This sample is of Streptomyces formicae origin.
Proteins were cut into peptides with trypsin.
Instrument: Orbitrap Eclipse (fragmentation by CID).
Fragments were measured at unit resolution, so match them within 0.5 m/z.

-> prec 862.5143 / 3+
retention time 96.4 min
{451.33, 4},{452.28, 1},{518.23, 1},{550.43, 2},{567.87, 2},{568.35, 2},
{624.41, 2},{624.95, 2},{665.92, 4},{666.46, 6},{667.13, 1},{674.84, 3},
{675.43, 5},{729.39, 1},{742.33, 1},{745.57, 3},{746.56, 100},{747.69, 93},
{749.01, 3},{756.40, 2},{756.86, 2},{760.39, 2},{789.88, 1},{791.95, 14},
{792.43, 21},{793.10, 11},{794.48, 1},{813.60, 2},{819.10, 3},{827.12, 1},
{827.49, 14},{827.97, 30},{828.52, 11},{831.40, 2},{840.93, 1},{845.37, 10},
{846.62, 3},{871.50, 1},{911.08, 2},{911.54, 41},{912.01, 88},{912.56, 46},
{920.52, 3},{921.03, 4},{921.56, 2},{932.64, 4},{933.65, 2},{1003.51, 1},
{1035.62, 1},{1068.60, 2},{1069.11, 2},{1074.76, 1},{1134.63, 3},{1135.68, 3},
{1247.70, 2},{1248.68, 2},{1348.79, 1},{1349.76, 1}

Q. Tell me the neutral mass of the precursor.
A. The calculation (m/z − 1.00728) × 3 returns 2584.521 Da.

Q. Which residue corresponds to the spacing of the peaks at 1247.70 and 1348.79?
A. The spacing of 101.09 matches threonine (T), whose residue mass is 101.05.

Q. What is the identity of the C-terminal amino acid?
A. K, that is, lysine.

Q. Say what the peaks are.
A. [(451.33, "y1 +K[TMTpro]"), (550.43, "y2 +V"), (746.56, "y4 +PV"), (932.64, "y6 +SV"), (1134.63, "b8"), (1247.70, "b9 +L"), (624.41, "b9^2"), (1348.79, "b10 +T"), (674.84, "b10^2"), (792.43, "b12^2 +YA"), (827.49, "b13^2 +A"), (920.52, "b15^2 +SV"), (665.92, "b10-H2O^2"), (911.54, "b15-H2O^2"), (452.28, "y1 isotope"), (933.65, "y6 isotope"), (1135.68, "b8 isotope"), (1349.76, "b10 isotope")]

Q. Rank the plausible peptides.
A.
1. [TMTpro]-TLLQM[Oxidation]GAVLTYAASVPVVK[TMTpro] [firm, 99%]